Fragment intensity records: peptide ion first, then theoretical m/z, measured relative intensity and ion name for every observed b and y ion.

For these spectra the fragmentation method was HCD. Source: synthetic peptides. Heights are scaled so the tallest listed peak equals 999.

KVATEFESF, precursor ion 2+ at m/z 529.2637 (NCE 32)
166.0863/999 = y1+
228.1707/20 = b2+
253.1183/689 = y2+
299.2078/70 = b3+
382.1609/10 = y3+
400.2554/30 = b4+
529.2980/220 = b5+
676.3665/210 = b6+
805.4091/270 = b7+
892.4411/110 = b8+

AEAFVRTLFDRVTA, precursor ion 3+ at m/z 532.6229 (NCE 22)
201.0870/300 = b2+
272.1241/60 = b3+
354.6874/10 = y6++
388.2085/10 = b7++
444.7505/20 = b8++
539.8038/40 = y9++
561.2991/20 = y5+
589.3380/100 = y10++
662.8723/220 = y11++
698.3908/999 = y12++
708.3675/80 = y6+
753.9068/30 = b13++
762.9121/60 = y13++

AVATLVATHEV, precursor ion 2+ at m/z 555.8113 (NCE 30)
118.0863/280 = y1+
171.1128/999 = b2+
242.1499/410 = b3+
343.1976/519 = b4+
384.1878/480 = y3+
456.2816/150 = b5+
485.2354/340 = y4+
655.3409/939 = y6+
768.4250/450 = y7+
869.4727/480 = y8+
940.5098/929 = y9+

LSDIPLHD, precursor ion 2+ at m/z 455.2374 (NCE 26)
201.1234/330 = b2+
271.1037/370 = y2+
316.1503/320 = b3+
384.1878/50 = y3+
481.2405/999 = y4+
526.2871/30 = b5+
594.3246/270 = y5+
709.3515/549 = y6+
796.3835/899 = y7+

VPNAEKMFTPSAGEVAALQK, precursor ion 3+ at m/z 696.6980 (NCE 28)
147.1128/80 = y1+
197.1284/120 = b2+
275.1714/100 = y2+
311.1714/40 = b3+
382.2085/40 = b4+
388.2554/80 = y3+
459.2311/10 = b8++
459.2926/120 = y4+
509.7549/80 = b9++
511.2511/80 = b5+
530.3297/240 = y5+
535.7957/999 = y11++
558.2813/10 = b10++
586.3195/90 = y12++
601.7974/40 = b11++
629.3981/200 = y6+
637.3159/50 = b12++
639.3461/50 = b6+
665.8267/40 = b13++
730.3480/120 = b14++
758.4407/120 = y7+
770.3865/40 = b7+
779.8821/40 = b15++
815.4622/529 = y8+
853.9427/20 = y16++
886.4993/280 = y9+
889.4613/80 = y17++
917.4550/90 = b8+
946.4827/210 = y18++
973.5313/270 = y10+
995.0092/100 = y19++
1018.5026/300 = b9+
1070.5841/500 = y11+
1171.6317/50 = y12+

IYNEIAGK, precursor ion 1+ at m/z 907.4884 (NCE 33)
147.1128/40 = y1+
204.1343/160 = y2+
275.1714/480 = y3+
277.1547/240 = b2+
388.2554/360 = y4+
391.1976/470 = b3+
517.2980/130 = y5+
520.2402/999 = b4+
631.3409/190 = y6+
633.3243/110 = b5+
704.3614/50 = b6+
794.4043/110 = y7+

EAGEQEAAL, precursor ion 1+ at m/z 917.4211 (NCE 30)
201.0870/210 = b2+
258.1085/999 = b3+
387.1510/320 = b4+
515.2096/609 = b5+
644.2522/150 = b6+
715.2893/400 = b7+

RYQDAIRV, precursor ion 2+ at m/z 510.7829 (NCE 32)
118.0863/50 = y1+
274.1874/40 = y2+
282.1323/20 = b4++
317.6508/30 = b5++
320.1717/30 = b2+
387.2714/20 = y3+
448.2303/60 = b3+
452.2434/310 = b7++
458.3085/769 = y4+
563.2573/999 = b4+
573.3355/70 = y5+
634.2944/420 = b5+
701.3940/100 = y6+
747.3784/250 = b6+
864.4574/160 = y7+

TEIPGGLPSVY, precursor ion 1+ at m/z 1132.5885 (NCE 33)
182.0812/20 = y1+
231.0975/150 = b2+
281.1496/120 = y2+
344.1816/70 = b3+
368.1816/70 = y3+
465.2344/999 = y4+
555.2773/519 = b6+
578.3184/70 = y5+
668.3614/270 = b7+
789.4141/649 = y8+
902.4982/40 = y9+
951.5146/50 = b10+

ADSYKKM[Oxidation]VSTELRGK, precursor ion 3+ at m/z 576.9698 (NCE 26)
147.1128/91 = y1+
187.0713/454 = b2+
204.1343/73 = y2+
274.1034/127 = b3+
352.2085/73 = y6++
360.2354/73 = y3+
395.7245/55 = y7++
420.6996/109 = b7++
437.1667/36 = b4+
445.2587/55 = y8++
470.2339/200 = b8++
473.3195/254 = y4+
513.7499/254 = b9++
518.7764/73 = y9++
564.2737/55 = b10++
582.8239/254 = y10++
602.3621/254 = y5+
628.7950/127 = b11++
646.8714/309 = y11++
693.3566/109 = b6+
703.4097/618 = y6+
728.4030/309 = y12++
763.3876/73 = b13++
771.9191/999 = y13++
790.4418/454 = y7+
829.4326/218 = y14++
889.5101/55 = y8+

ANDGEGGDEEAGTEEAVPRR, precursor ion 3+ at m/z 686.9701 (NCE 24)
186.0873/160 = b2+
301.1143/110 = b3+
358.1357/30 = b4+
487.1783/70 = b5+
507.7700/20 = y9++
543.2885/40 = y10++
544.1998/10 = b6+
607.8098/40 = y11++
672.3311/90 = y12++
729.8446/70 = y13++
758.3553/190 = y14++
786.8661/999 = y15++
851.3874/160 = y16++
879.8981/350 = y17++
937.4116/460 = y18++